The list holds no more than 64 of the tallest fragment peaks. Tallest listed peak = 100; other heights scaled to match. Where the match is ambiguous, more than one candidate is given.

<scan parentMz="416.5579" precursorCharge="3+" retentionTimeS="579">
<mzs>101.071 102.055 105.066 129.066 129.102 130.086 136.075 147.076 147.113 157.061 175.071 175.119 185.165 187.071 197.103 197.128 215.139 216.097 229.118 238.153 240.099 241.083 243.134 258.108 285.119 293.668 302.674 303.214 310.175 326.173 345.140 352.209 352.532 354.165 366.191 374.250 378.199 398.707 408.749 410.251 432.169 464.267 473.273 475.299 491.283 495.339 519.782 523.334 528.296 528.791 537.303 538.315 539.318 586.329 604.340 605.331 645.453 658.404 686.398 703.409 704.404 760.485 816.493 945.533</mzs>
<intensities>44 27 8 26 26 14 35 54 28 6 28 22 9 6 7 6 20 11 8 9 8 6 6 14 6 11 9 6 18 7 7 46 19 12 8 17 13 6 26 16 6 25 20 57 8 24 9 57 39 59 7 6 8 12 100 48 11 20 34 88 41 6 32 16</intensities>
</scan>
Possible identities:
#1 SSQEIVETAKR (prob. 99%)
Formula: C51H90N16O20
Precursor mass error: +0.1 ppm
Share of listed intensity explained: 61%
Backbone bonds with an ion: 9 of 10
Protein's organism: Akkermansia muciniphila
Precursor neutral mass: 1246.652 Da
Residues the ladder does not order: none
Fragment ions: immonium Q at 101.07, immonium E at 102.06, a2 at 147.08, b2-H2O at 157.06, b2 at 175.07, y1 at 175.12, EI-CO internal at 215.14, SQ internal at 216.10, VE internal at 229.12, y4++ at 238.15, QE-H2O internal at 240.10, EI internal at 243.13, QE internal at 258.11, b3-H2O at 285.12, y5-H2O++ at 293.67, y5++ at 302.67, y2 at 303.21, SQE internal at 345.14, y6++ at 352.21, y3 at 374.25, y7++ at 408.75, b4 at 432.17, y8-H2O++ at 464.27, y8++ at 473.27, y4 at 475.30, y9-H2O++ at 528.30, y9-NH3++ at 528.79, y9++ at 537.30, y5-H2O at 586.33, y5 at 604.34, y6 at 703.41, y7 at 816.49, y8 at 945.53

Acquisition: Origin (species): Akkermansia muciniphila ATCC BAA-835. Sample conditions: strain: MucT (ATCC BAA-835); material: cells; medium: basal medium; treatment: vehicle control; time: 21 h. The digest was prepared with trypsin. Recorded with HCD fragmentation (instrument: Orbitrap Exploris 480).